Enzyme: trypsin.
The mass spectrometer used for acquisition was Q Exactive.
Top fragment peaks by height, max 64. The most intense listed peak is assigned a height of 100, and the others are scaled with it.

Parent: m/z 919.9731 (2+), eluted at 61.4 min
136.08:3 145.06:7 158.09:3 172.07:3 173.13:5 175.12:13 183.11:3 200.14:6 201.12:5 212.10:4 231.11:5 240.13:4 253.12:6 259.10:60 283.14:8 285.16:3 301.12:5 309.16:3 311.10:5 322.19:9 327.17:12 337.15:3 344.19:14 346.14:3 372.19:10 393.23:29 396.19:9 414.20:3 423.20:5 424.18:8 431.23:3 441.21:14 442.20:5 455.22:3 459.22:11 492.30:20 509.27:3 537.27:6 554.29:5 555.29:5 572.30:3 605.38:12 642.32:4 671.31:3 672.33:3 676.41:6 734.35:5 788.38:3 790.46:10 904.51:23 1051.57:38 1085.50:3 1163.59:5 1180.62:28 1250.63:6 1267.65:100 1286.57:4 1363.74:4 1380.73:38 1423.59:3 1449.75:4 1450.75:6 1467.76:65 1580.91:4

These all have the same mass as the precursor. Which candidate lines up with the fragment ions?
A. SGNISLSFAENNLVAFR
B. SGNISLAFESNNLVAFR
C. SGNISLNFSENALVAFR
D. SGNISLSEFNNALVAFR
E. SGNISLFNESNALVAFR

D. The matched b and y ions number 14 for A, 13 for B, 15 for C, 19 for D and 15 for E.

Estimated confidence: 99%
Assigned peaks: 175.12 -> y1 | 322.19 -> y2 | 393.23 -> y3 | 492.30 -> y4 | 605.38 -> y5 | 676.41 -> y6 | 790.46 -> y7 | 904.51 -> y8 | 1051.57 -> y9 | 1180.62 -> y10 | 1267.65 -> y11 | 1380.73 -> y12 | 1467.76 -> y13 | 145.06 -> b2 | 259.10 -> b3 | 372.19 -> b4 | 459.22 -> b5 | 572.30 -> b6 | 788.38 -> b8 | 158.09 -> y1-NH3 | 1163.59 -> y10-NH3 | 1449.75 -> y13-H2O | 441.21 -> b5-H2O | 442.20 -> b5-NH3 | 554.29 -> b6-H2O | 231.11 -> a3 | 344.19 -> a4 | 431.23 -> a5 | 172.07 -> int. GN | 173.13 -> int. IS-CO | 183.11 -> int. IS-H2O | 201.12 -> int. IS | 285.16 -> int. GNI | 1450.75 -> y13-H2O iso1